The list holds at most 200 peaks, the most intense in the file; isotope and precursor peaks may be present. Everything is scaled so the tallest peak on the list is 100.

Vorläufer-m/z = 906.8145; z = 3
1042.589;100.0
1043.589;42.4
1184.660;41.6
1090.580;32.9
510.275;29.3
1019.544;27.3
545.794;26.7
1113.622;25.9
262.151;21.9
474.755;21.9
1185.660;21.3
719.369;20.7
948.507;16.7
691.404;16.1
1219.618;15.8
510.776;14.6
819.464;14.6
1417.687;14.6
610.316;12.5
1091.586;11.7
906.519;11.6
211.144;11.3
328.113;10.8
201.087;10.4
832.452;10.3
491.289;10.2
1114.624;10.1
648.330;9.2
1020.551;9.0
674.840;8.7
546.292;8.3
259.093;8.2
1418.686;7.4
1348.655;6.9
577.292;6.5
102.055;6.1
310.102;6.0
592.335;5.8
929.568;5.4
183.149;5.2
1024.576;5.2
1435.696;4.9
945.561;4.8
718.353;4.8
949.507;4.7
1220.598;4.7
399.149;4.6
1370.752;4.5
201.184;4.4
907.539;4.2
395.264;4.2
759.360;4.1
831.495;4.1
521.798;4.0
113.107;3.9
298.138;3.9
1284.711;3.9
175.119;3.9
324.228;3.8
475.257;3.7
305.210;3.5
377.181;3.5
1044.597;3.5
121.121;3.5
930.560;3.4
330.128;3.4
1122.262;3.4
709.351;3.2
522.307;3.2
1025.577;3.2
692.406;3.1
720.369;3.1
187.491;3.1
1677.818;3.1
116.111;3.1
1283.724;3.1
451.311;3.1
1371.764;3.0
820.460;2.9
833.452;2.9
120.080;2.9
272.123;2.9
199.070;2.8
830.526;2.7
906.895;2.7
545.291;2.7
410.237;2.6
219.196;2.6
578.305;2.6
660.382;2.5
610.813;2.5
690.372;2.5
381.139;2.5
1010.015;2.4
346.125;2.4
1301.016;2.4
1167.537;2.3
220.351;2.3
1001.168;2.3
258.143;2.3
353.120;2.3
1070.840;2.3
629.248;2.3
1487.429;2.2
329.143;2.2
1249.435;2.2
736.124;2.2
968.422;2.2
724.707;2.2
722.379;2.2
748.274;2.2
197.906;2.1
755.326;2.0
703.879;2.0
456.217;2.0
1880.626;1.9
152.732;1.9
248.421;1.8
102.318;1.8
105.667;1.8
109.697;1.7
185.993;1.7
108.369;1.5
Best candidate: (+304.21)-WTVQEAAEQ(+0.98)SVAAPLIAASLDSR
Posterior probability: 0.90
Molecular formula: C112[13C]7H192N31[15N]O40
Error: +1.4 ppm
Bonds covered: 20 of 22
Protein match: 6-phosphogluconate dehydrogenase, decarboxylating (PTTT1_LOCUS53781, A0A8J9TGI3)
Taxon: Phaeodactylum tricornutum
Labelled peaks: 102.055 is imm. E; 113.107 is reporter ion; 116.111 is reporter ion; 121.121 is reporter ion; 175.119 is y1; 183.149 is internal PL-CO; 201.087 is internal EA; 211.144 is internal PL; 258.143 is internal SVA; 259.093 is internal EQ(+0.98); 262.151 is y2; 272.123 is internal EAA; 305.210 is intact tag; 324.228 is internal PLI; 328.113 is internal EQ(+0.98)S-H2O; 329.143 is internal QEA; 330.128 is internal AEQ(+0.98); 346.125 is internal EQ(+0.98)S; 377.181 is y3; 395.264 is internal APLI; 491.289 is b1; 521.798 is y10++; 577.292 is y5; 592.335 is b2; 648.330 is y6; 691.404 is b3; 692.406 is b3 iso1; 719.369 is y7; 720.369 is y7 iso1; 819.464 is b4; 820.460 is b4 iso1; 832.452 is y8; 833.452 is y8 iso1; 948.507 is b5; 949.507 is b5 iso1; 1019.544 is b6; 1020.551 is b6 iso1; 1024.576 is y10-H2O; 1025.577 is y10-H2O iso1; 1042.589 is y10; 1043.589 is y10 iso1; 1044.597 is y10 iso2; 1090.580 is b7; 1091.586 is b7 iso1; 1113.622 is y11; 1114.624 is y11 iso1; 1184.660 is y12; 1185.660 is y12 iso1; 1219.618 is b8; 1283.724 is y13; 1348.655 is b9; 1370.752 is y14; 1371.764 is y14 iso1; 1417.687 is b10-H2O; 1418.686 is b10-H2O iso1; 1435.696 is b10

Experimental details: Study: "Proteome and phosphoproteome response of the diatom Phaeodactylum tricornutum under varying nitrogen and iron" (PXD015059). Biological source: Phaeodactylum tricornutum. Conditions of this sample: material: cells. Enzyme used for proteolysis: trypsin. The mass spectrometer was LTQ Orbitrap Velos.